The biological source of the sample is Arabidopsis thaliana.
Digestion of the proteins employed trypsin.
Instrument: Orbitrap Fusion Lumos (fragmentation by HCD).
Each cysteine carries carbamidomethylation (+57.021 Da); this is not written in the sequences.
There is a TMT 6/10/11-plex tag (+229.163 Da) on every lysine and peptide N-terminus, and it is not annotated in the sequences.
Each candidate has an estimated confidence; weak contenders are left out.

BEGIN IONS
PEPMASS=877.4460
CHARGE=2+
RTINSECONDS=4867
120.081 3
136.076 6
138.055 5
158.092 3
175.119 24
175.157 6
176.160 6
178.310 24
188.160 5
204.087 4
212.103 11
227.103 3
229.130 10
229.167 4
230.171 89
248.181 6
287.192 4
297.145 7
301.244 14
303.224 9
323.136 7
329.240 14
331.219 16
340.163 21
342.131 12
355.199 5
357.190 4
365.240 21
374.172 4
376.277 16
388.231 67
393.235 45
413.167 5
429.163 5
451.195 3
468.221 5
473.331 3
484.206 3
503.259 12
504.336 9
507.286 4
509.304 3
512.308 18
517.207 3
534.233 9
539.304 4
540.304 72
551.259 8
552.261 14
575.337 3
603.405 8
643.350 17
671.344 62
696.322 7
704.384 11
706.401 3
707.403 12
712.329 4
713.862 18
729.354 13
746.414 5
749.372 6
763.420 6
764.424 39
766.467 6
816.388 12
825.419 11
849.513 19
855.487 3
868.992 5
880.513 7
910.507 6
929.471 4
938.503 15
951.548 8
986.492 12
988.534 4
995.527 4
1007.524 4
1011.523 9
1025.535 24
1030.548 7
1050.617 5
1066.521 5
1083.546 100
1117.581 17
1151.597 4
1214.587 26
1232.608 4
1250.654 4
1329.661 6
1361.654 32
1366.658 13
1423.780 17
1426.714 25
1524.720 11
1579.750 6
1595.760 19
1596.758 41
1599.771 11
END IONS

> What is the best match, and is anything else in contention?
YFMPGLSPEDAAAR
Estimated probability: 0.99

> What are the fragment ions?
1083.55 -> y11; 230.17 -> tag ion; 540.30 -> b2; 388.23 -> y4; 671.34 -> b3; 393.24 -> b1; 1361.65 -> y13; 1214.59 -> y12; 175.12 -> y1; 1025.54 -> b7; 365.24 -> a1; 512.31 -> a2; 643.35 -> a3; 938.50 -> b6; 729.35 -> y7; 1366.66 -> b10; 342.13 -> PED internal; 816.39 -> y8; 503.26 -> y5; 986.49 -> y10; 825.42 -> b5; 229.13 -> y2-NH3; 910.51 -> a6; 136.08 -> immonium Y; 1066.52 -> y11-NH3; 355.20 -> PGLS internal; 429.16 -> SPED internal; 413.17 -> PEDA internal; 1007.52 -> b7-H2O; 712.33 -> y7-NH3; 929.47 -> y9; 484.21 -> PEDAA internal; 158.09 -> y1-NH3; 227.10 -> PE internal; 120.08 -> immonium F
Probably mixed in: TPFEVANYVQK, 2+, precursor 877.50. Ions: 376.28 -> y1; 504.34 -> y2; 575.34 -> b3; 603.41 -> y3; 704.38 -> b4; 766.47 -> y4; 880.51 -> y5; 951.55 -> y6; 988.53 -> b7; 1050.62 -> y7; 1151.60 -> b8; 1423.78 -> y10